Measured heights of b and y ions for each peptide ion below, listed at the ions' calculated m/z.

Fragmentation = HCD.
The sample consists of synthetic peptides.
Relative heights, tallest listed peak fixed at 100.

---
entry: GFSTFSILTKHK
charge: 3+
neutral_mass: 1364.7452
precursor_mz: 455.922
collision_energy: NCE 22
mz: [147.113, 205.097, 284.172, 292.129, 413.761, 487.295, 513.314, 537.819, 581.335, 626.398, 826.515]
ab: [1, 13, 2, 2, 1, 8, 2, 10, 100, 2, 1]
annotation: ["y1", "b2", "y2", "b3", "y7^2", "y8^2", "y4", "y9^2", "y10^2", "y5", "y7"]

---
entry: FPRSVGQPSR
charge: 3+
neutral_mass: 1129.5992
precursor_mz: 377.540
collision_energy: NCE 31
mz: [175.119, 180.106, 245.128, 262.151, 359.204, 401.230, 435.235, 443.746, 487.262, 488.262, 492.273, 544.284, 587.330, 643.352, 644.352, 730.384, 772.410]
ab: [32, 22, 7, 19, 100, 3, 4, 5, 2, 9, 72, 12, 8, 1, 30, 8, 6]
annotation: ["y1", "y3^2", "b2", "y2", "y3", "b3", "b8^2", "y8^2", "y4", "b4", "y9^2", "y5", "b5", "y6", "b6", "y7", "b7"]

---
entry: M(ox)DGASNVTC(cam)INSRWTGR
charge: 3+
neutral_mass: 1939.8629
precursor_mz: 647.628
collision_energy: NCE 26
mz: [175.119, 263.070, 320.091, 391.128, 438.725, 478.160, 495.267, 575.283, 625.807, 675.341, 691.272, 732.362, 775.878, 811.397, 839.908, 897.421]
ab: [1, 28, 15, 12, 4, 2, 3, 13, 59, 27, 3, 40, 100, 28, 85, 30]
annotation: ["y1", "b2", "b3", "b4", "y7^2", "b5", "y8^2", "y9^2", "y10^2", "y11^2", "b7", "y12^2", "y13^2", "y14^2", "y15^2", "y16^2"]

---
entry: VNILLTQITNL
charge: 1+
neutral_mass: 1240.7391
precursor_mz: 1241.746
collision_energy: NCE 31
mz: [214.119, 246.145, 327.203, 347.193, 440.287, 460.277, 553.371, 588.335, 654.419, 782.477, 895.561]
ab: [49, 4, 100, 10, 74, 5, 39, 5, 23, 33, 20]
annotation: ["b2", "y2", "b3", "y3", "b4", "y4", "b5", "y5", "b6", "b7", "b8"]

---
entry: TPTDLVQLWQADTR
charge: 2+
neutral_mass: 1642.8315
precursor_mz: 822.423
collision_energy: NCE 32
mz: [175.119, 199.108, 276.167, 300.155, 391.194, 415.182, 462.231, 528.266, 590.289, 627.335, 755.393, 771.899, 776.369, 868.477, 889.453, 1017.511, 1054.557, 1116.580, 1229.664, 1344.691, 1445.738]
ab: [7, 23, 75, 6, 8, 46, 14, 31, 26, 15, 8, 6, 69, 4, 52, 100, 1, 68, 20, 20, 19]
annotation: ["y1", "b2", "y2", "b3", "y3", "b4", "y4", "b5", "y5", "b6", "b7", "y13^2", "y6", "b8", "y7", "y8", "b9", "y9", "y10", "y11", "y12"]

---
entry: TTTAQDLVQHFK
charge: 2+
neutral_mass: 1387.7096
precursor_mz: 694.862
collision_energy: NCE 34
mz: [147.113, 203.103, 294.181, 304.150, 375.187, 386.229, 431.240, 443.743, 503.246, 507.772, 543.291, 548.275, 559.299, 593.814, 618.273, 644.338, 658.367, 731.357, 771.451, 830.425, 886.478, 958.484, 1014.537, 1085.574, 1095.543, 1186.621, 1242.611, 1287.669]
ab: [20, 60, 50, 10, 9, 1, 100, 1, 4, 11, 23, 3, 55, 23, 7, 6, 55, 3, 47, 2, 80, 1, 46, 51, 2, 43, 2, 2]
annotation: ["y1", "b2", "y2", "b3", "b4", "y6^2", "y3", "y7^2", "b5", "y8^2", "y9^2", "b10^2", "y4", "y10^2", "b6", "y11^2", "y5", "b7", "y6", "b8", "y7", "b9", "y8", "y9", "b10", "y10", "b11", "y11"]

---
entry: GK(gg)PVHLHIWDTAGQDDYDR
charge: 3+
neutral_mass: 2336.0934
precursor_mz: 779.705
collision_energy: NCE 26
mz: [175.119, 300.167, 442.248, 453.209, 496.288, 498.791, 568.236, 591.830, 633.347, 649.344, 671.271, 683.263, 699.867, 735.386, 746.431, 763.897, 796.342, 811.322, 827.926, 852.884, 868.343, 883.490, 885.440, 921.414, 939.380, 942.953, 970.948, 996.574, 1019.474, 1040.428, 1081.998, 1155.455, 1341.534, 1454.618, 1591.677]
ab: [7, 26, 7, 5, 2, 12, 5, 7, 2, 8, 3, 6, 6, 11, 2, 2, 3, 3, 3, 4, 24, 7, 3, 9, 11, 2, 2, 6, 100, 14, 2, 14, 16, 2, 4]
annotation: ["y1", "b2", "b7^2", "y3", "b4", "b8^2", "y4", "b9^2", "b5", "b10^2", "y11^2", "y5", "b11^2", "b12^2", "b6", "b13^2", "y13^2", "y6", "b14^2", "y14^2", "y7", "b7", "b15^2", "y15^2", "y8", "b16^2", "y16^2", "b8", "y17^2", "y9", "b18^2", "y10", "y11", "y12", "y13"]